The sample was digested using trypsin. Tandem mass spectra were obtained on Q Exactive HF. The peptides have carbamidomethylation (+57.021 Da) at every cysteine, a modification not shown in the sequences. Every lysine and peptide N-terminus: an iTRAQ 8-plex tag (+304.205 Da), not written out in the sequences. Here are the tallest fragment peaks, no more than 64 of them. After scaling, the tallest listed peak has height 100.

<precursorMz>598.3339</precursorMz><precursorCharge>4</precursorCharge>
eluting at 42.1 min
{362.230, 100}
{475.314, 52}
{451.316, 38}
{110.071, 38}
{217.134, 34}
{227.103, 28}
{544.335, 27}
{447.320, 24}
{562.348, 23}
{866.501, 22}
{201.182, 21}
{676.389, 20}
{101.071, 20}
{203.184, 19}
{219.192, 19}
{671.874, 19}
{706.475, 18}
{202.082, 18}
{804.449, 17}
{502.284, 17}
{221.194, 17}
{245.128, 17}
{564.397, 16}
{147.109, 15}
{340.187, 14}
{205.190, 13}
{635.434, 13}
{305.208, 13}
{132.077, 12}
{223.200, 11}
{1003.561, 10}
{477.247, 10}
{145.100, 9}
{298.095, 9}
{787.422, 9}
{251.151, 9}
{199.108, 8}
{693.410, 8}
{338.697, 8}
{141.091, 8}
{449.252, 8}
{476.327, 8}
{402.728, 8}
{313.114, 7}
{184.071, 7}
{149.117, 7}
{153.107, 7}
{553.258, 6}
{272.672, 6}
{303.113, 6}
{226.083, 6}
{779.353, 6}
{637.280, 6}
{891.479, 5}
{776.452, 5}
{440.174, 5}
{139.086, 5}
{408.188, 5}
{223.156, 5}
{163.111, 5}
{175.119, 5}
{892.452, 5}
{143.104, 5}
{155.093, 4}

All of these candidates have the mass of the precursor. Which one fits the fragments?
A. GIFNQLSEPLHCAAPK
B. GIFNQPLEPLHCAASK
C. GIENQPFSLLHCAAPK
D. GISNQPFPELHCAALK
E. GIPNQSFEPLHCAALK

D, namely GISNQPFPELHCAALK.

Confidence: 99%
Assignments:
- immonium Q, 101.071
- immonium H, 110.071
- internal SN-H2O, 184.071
- internal PE-CO, 199.108
- internal SN, 202.082
- internal PF-CO, 217.134
- internal LH-CO, 223.156
- internal PE, 227.103
- internal PF, 245.128
- internal LH, 251.151
- internal HC, 298.095
- internal CAA, 303.113
- intact tag, 305.208
- internal PEL, 340.187
- b(1), 362.230
- a(2), 447.320
- y(1), 451.316
- b(2), 475.314
- y(6)²⁺, 502.284
- b(3)-H2O, 544.335
- b(3), 562.348
- y(2), 564.397
- y(3), 635.434
- y(9)²⁺, 671.874
- b(4), 676.389
- y(4), 706.475
- a(5), 776.452
- b(5)-NH3, 787.422
- b(5), 804.449
- y(5), 866.501
- y(6), 1003.561